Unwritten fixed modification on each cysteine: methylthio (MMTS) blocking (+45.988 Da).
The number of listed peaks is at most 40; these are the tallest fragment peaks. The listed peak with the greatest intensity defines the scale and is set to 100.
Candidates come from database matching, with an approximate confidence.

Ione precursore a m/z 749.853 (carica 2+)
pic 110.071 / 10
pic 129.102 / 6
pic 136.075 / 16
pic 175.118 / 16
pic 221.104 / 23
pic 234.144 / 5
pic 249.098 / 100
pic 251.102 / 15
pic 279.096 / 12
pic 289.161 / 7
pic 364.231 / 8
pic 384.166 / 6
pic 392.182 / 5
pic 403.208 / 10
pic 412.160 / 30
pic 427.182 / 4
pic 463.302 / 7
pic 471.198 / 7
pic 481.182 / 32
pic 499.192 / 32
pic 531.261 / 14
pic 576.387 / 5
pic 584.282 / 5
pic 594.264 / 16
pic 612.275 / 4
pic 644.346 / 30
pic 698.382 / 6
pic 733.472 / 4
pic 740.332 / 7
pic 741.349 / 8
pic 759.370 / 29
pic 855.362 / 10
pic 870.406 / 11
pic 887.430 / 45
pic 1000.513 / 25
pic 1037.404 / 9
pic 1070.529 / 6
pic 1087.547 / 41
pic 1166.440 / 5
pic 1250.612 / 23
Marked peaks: 175.118: y1 +R; 289.161: y2 +N; 403.208: y3 +N; 531.261: y4 +Q; 644.346: y5 +L; 759.370: y6 +D; 887.430: y7 +Q; 1000.513: y8 +L; 1087.547: y9 +S; 1250.612: y10 +Y; 249.098: b2 +[Gln->pyro-Glu]-QH; 412.160: b3 +Y; 499.192: b4 +S; 612.275: b5 +L; 740.332: b6 +Q; 855.362: b7 +D; 870.406: y7-NH3; 1070.529: y9-NH3; 481.182: b4-H2O; 594.264: b5-H2O; 221.104: a2; 384.166: a3; 471.198: a4; 584.282: a5; 251.102: YS internal; 110.071: H immonium; 136.075: Y immonium
Best hit: [Gln->pyro-Glu]-QHYSLQDLQNNR
How sure: very strong
Close rivals: -
Bond coverage: 10 of 11
Protein match: Importin subunit beta-2 (KAP104, P38217)
Location: 65-76
Measured neutral mass: 1497.691 Da

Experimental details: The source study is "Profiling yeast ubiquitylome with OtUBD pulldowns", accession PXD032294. Organism of origin: Saccharomyces cerevisiae. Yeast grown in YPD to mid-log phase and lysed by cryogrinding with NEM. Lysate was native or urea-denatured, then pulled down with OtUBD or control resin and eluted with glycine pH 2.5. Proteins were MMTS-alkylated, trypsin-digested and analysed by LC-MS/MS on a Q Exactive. The sample: material: whole cell lysate, affinity pulldown eluate; medium: YPD; time: mid-exponential phase. Digestion was done with trypsin. Mass spectrometer used: Q Exactive.